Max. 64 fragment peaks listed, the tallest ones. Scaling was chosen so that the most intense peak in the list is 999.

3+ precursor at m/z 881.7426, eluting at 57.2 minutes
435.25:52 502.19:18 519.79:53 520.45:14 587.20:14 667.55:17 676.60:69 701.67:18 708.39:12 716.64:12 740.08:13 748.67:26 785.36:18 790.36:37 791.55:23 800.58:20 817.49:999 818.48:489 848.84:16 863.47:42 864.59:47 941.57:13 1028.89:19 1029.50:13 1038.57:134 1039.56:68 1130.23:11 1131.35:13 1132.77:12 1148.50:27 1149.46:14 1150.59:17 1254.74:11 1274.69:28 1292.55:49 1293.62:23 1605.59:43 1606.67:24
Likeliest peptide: VDENENC(+57.02)SSLGSPSEPPQTLDLVR 90%
Modified residues: carbamidomethylation on C7; Formula: C108H175N31O44S; Theoretical neutral mass: 2642.2130 Da; Share of listed intensity explained: 22%; Taxon: Homo sapiens; Stretches of unproven order: V1-E5, N6-L10, G11-S12, P13-E15, P17-R24
Ion assignments: 519.79 [y9^2], 587.20 [b5], 676.60 [y12^2], 748.67 [y14^2], 941.57 [y8], 1038.57 [y9], 1039.56 [y9 isotope], 1148.50 [b10], 1149.46 [b10 isotope], 1292.55 [b12], 1293.62 [b12 isotope], 1605.59 [b15], 1606.67 [b15 isotope]

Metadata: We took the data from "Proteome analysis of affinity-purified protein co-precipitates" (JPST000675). The sample material stems from Homo sapiens. Experimental condition: strain: HEK293T; material: nucleosome/chromatin fraction; extract: affinity purification. Peptides were generated by digestion with trypsin. Low-resolution MS/MS; allow 0.5 m/z on fragment masses.